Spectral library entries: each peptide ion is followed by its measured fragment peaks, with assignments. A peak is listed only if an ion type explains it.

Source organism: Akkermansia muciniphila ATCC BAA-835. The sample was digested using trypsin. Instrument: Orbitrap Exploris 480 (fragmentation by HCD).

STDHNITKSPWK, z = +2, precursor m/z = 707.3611
110.071 31 imm. H
129.102 25 y1-18
130.086 14 y1-17
147.113 26 y1
252.109 10 HN internal
256.144 17 PW-28 internal
284.139 30 PW internal
333.192 27 y2
413.178 31 a4
430.245 100 y3
441.173 34 b4
499.268 12 y4-18
517.277 56 y4
541.267 15 b10(2+)
555.216 65 b5
555.806 90 y9(2+)
613.320 36 y10(2+)
625.302 9 b11-18(2+)
634.306 21 b11(2+)
640.305 14 a6
645.371 18 y5
668.298 57 b6
698.354 85 p-18(2+)
746.419 53 y6
751.339 18 b7-18
769.349 31 b7
859.505 40 y7
897.443 30 b8
966.472 10 b9-18
973.547 63 y8
984.472 31 b9
1225.625 9 y10
1267.608 12 b11
How sure: 0.99

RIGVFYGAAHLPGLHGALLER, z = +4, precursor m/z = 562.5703
110.071 100 imm. H
120.081 38 imm. F
136.076 35 imm. Y
175.119 30 y1
251.150 17 HL internal
287.177 31 b5(2+)
398.228 28 y7(2+)
426.282 16 b4
438.254 18 y12(3+)
531.806 54 y10(2+)
536.789 38 b10(2+)
573.352 41 b5
588.348 21 y11(2+)
593.330 26 b11(2+)
648.364 40 y12-17(2+)
656.877 25 y12(2+)
658.388 68 y6
670.368 20 b13(2+)
726.909 21 b14(2+)
793.436 22 b7
795.448 16 y7
864.473 19 b8
935.510 36 b9
1062.605 42 y10
How sure: 0.99

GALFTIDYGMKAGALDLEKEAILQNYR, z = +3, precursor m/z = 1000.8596
120.081 47 imm. F
136.076 29 imm. Y
175.119 22 y1
242.150 100 b3
452.224 22 y3
472.257 33 b5-18
490.268 39 b5
580.284 31 y4
585.342 26 b6-18
693.370 58 y5
806.455 42 y6
877.488 65 y7
1006.534 80 y8
1060.577 37 y19(2+)
1134.612 41 y9
1135.621 41 y9+i
1142.103 36 y20(2+)
1199.618 51 y21(2+)
1263.667 25 y10
1306.685 32 y23(2+)
How sure: 0.99

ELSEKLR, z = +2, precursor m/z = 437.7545
158.092 8 y1-17
175.119 14 y1
215.138 47 a2
225.123 8 b2-18
312.156 12 b3-18
429.233 9 p-17(2+)
545.340 35 y4
632.373 100 y5
How sure: 0.85
Also possible: TLDKEIR (0.05)